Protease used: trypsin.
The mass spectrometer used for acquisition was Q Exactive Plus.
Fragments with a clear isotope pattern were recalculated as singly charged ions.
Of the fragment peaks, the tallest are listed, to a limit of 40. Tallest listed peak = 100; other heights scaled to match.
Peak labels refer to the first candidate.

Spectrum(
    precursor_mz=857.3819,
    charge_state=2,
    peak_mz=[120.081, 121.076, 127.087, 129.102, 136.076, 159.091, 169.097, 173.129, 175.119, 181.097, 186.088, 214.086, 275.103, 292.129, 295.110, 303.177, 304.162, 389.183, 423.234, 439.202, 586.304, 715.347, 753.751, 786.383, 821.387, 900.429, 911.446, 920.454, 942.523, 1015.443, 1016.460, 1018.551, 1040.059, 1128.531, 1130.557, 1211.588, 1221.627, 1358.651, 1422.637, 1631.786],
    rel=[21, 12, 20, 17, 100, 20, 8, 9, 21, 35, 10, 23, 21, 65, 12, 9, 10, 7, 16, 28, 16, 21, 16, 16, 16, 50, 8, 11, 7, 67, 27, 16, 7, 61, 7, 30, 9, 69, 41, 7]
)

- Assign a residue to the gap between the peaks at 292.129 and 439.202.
  Taking the difference yields 147.073, in agreement with phenylalanine (F), residue mass 147.068.

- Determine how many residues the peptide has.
  It contains 13 residues.

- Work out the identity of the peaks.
  175.119 [y1 +R], 423.234 [y3 +FT], 586.304 [y4 +Y], 715.347 [y5 +E], 786.383 [y6 +A], 900.429 [y7 +N], 1015.443 [y8 +D], 1128.531 [y9 +L], 1422.637 [y11 +FM(+15.99)], 292.129 [b2 +YQ], 439.202 [b3 +F], 275.103 [b2-NH3], 186.088 [internal-NA], 295.110 [internal-FM(+15.99)], 120.081 [immonium F], 136.076 [immonium Y]

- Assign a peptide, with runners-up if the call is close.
  YQFM(+15.99)LDNAEYFTR
Certainty: 99%
Close rivals: none